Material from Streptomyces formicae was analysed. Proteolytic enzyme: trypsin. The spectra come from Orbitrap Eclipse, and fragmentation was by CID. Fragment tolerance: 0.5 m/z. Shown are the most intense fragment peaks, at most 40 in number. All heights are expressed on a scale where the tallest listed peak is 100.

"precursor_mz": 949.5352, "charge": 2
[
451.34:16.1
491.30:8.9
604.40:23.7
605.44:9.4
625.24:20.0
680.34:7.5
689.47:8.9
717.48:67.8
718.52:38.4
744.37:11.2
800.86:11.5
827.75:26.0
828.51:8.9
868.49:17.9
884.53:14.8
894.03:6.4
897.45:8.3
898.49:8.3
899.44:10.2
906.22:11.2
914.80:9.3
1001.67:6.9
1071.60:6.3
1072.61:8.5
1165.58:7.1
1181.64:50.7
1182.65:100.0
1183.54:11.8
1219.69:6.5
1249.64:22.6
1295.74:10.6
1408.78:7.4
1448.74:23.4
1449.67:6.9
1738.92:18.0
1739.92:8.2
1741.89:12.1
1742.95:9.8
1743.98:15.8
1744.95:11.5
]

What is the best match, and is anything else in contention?
[TMTpro]-GELLPWAFNDK[TMTpro] [0.99]

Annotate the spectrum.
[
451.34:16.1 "y1"
491.30:8.9 "b2"
604.40:23.7 "b3"
605.44:9.4 "b3 13C"
625.24:20.0 "unassigned"
680.34:7.5 "y3"
689.47:8.9 "a4"
717.48:67.8 "b4"
718.52:38.4 "b4 13C"
744.37:11.2 "unassigned"
800.86:11.5 "unassigned"
827.75:26.0 "unassigned"
828.51:8.9 "unassigned"
868.49:17.9 "unassigned"
884.53:14.8 "unassigned"
894.03:6.4 "unassigned"
897.45:8.3 "unassigned"
898.49:8.3 "y5"
899.44:10.2 "unassigned"
906.22:11.2 "unassigned"
914.80:9.3 "unassigned"
1001.67:6.9 "unassigned"
1071.60:6.3 "b7"
1072.61:8.5 "unassigned"
1165.58:7.1 "unassigned"
1181.64:50.7 "y7"
1182.65:100.0 "unassigned"
1183.54:11.8 "unassigned"
1219.69:6.5 "unassigned"
1249.64:22.6 "unassigned"
1295.74:10.6 "unassigned"
1408.78:7.4 "unassigned"
1448.74:23.4 "unassigned"
1449.67:6.9 "unassigned"
1738.92:18.0 "unassigned"
1739.92:8.2 "unassigned"
1741.89:12.1 "unassigned"
1742.95:9.8 "unassigned"
1743.98:15.8 "unassigned"
1744.95:11.5 "unassigned"
]

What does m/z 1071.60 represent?
The annotation at m/z 1071.60 is b7, which stands for the first 7 residues (GELLPWA), charge 1+.